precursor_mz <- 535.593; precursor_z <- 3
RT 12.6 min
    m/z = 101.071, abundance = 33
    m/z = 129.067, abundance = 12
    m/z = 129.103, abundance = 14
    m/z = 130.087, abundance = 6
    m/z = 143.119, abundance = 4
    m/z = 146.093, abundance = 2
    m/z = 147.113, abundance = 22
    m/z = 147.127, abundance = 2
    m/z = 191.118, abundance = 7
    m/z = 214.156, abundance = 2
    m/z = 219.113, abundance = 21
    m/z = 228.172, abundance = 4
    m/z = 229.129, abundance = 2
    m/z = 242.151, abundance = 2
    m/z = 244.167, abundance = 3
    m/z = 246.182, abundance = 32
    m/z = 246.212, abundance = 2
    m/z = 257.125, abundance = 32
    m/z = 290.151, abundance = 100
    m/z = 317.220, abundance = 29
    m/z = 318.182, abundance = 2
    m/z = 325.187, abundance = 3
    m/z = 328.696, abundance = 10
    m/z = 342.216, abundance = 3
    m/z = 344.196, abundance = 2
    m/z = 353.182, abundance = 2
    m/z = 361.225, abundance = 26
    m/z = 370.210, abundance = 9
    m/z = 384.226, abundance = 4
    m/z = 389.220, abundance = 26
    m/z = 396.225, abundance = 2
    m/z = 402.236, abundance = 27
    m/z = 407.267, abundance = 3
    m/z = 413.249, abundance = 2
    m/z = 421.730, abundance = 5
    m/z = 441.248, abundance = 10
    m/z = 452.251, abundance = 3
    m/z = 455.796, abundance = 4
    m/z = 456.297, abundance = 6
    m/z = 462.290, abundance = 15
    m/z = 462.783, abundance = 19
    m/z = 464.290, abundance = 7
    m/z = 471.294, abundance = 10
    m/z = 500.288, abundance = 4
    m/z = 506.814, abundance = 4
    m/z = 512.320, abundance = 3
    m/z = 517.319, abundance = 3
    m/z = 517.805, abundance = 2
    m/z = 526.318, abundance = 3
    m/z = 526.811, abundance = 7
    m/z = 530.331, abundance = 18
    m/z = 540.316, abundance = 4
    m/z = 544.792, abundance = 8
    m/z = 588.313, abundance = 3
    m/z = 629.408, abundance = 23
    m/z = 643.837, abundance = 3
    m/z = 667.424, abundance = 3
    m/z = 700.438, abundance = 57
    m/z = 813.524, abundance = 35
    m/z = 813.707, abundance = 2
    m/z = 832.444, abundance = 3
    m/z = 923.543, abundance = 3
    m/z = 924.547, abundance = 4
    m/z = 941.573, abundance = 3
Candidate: DGEQSPGATMNIKEK [low]
Observed mass: 1603.757 Da
Fragment matches: immonium Q = 101.071, y1-H2O = 129.103, y1-NH3 = 130.087, y1 = 147.113, y10^2+ = 544.792, y11^2+ = 588.313

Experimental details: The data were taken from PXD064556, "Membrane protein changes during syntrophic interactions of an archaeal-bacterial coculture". Organisms in this study: Nitratidesulfovibrio vulgaris str. Hildenborough and Methanococcus maripaludis S2. The sample: material: whole cells; medium: CCMA medium, anaerobic, 37 °C; time: stationary phase. The digesting enzyme was trypsin. The peptide ions were fragmented by HCD; the mass spectrometer was Orbitrap Exploris 480.